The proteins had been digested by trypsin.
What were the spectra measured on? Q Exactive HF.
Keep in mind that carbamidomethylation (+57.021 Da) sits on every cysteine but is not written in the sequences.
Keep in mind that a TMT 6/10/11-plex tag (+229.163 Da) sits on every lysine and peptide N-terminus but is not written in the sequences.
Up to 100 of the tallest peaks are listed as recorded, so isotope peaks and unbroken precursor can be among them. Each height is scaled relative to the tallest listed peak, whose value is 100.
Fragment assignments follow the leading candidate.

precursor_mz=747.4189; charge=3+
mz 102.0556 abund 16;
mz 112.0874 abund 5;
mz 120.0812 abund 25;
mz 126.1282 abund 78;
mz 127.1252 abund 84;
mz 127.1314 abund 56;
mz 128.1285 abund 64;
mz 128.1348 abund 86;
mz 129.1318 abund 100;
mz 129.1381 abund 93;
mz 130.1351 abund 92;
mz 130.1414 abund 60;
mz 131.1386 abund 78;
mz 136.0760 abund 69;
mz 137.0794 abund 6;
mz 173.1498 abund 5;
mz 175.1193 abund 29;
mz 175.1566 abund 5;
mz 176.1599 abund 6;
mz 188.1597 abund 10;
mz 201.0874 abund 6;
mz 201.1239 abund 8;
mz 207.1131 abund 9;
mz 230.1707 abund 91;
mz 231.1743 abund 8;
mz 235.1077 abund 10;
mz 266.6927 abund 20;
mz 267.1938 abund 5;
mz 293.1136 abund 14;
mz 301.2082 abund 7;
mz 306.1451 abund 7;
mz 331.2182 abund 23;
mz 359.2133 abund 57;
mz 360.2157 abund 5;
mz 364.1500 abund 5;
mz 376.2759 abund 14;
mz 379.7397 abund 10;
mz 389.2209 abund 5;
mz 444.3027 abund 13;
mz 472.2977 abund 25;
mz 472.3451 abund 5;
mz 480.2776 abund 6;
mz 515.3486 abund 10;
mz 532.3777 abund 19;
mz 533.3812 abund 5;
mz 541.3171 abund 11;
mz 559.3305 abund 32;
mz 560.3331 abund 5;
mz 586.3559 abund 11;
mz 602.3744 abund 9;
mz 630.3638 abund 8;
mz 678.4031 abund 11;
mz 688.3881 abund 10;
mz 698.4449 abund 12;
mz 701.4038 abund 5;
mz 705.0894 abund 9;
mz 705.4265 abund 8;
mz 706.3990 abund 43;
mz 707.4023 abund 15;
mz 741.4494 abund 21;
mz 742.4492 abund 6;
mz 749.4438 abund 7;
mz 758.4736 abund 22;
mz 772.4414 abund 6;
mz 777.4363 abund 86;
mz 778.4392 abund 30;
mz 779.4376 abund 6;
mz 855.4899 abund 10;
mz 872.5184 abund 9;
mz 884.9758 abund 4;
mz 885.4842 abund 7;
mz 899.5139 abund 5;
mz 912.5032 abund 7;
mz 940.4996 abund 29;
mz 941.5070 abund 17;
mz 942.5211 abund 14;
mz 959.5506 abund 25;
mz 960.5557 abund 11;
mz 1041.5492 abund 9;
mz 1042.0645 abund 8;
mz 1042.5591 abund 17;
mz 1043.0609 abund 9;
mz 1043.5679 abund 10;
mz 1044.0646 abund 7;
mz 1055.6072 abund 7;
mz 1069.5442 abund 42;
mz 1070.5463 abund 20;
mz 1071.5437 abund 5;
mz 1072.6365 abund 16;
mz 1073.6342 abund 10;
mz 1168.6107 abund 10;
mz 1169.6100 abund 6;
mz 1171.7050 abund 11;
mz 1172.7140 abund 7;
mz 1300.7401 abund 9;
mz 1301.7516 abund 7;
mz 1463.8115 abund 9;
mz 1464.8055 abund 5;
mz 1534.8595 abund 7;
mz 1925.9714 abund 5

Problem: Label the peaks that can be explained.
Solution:
mz,ion
175.12,y1 +R
532.38,y2 +K
266.69,y2^2+
331.22,y3^2+ +E
758.47,y4 +P
379.74,y4^2+
872.52,y5 +N
959.55,y6 +S
480.28,y6^2+
1072.64,y7 +L
1171.71,y8 +V
586.36,y8^2+
1300.74,y9 +E
1463.81,y10 +Y
1534.86,y11 +A
884.98,y13^2+ +SF
359.21,b1 +E
472.30,b2 +I
559.33,b3 +S
706.40,b4 +F
777.44,b5 +A
940.50,b6 +Y
1069.54,b7 +E
1168.61,b8 +V
515.35,y2-NH3
741.45,y4-NH3
855.49,y5-NH3
1055.61,y7-NH3
541.32,b3-H2O
688.39,b4-H2O
444.30,a2
678.40,a4
749.44,a5
912.50,a6
1041.55,a7
201.12,internal IS
207.11,internal SF-CO
235.11,internal SF
293.11,internal YE
306.15,internal SFA
364.15,internal AYE
102.06,immonium E
112.09,immonium R-NH3
120.08,immonium F
136.08,immonium Y
230.17,whole tag
126.13,reporter
127.13,reporter
127.13,reporter
128.13,reporter
128.13,reporter
129.13,reporter
129.14,reporter
130.14,reporter
130.14,reporter
131.14,reporter
137.08,immonium Y M+1
231.17,whole tag M+1
267.19,y2^2+ M+1
360.22,b1 M+1
533.38,y2 M+1
560.33,b3 M+1
707.40,b4 M+1
742.45,y4-NH3 M+1
778.44,b5 M+1
779.44,b5 M+2
885.48,y13^2+ M+1
941.51,b6 M+1
960.56,y6 M+1
1070.55,b7 M+1
1071.54,b7 M+2
1073.63,y7 M+1
1169.61,b8 M+1
1172.71,y8 M+1
1301.75,y9 M+1
1464.81,y10 M+1

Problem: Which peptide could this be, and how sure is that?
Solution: EISFAYEVLSNPEKR - 99%

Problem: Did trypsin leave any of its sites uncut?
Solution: After K14; 1 in total.

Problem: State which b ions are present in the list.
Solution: b1, b2, b3, b4, b5, b6, b7 and b8.

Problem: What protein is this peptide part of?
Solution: DnaJ homolog subfamily A member 2 (Dnaja2, Q9QYJ0), residues 49 to 63.

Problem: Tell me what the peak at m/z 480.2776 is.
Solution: m/z 480.2776 corresponds to y6^2+, i.e. the last 6 residues (SNPEKR), charge 2+.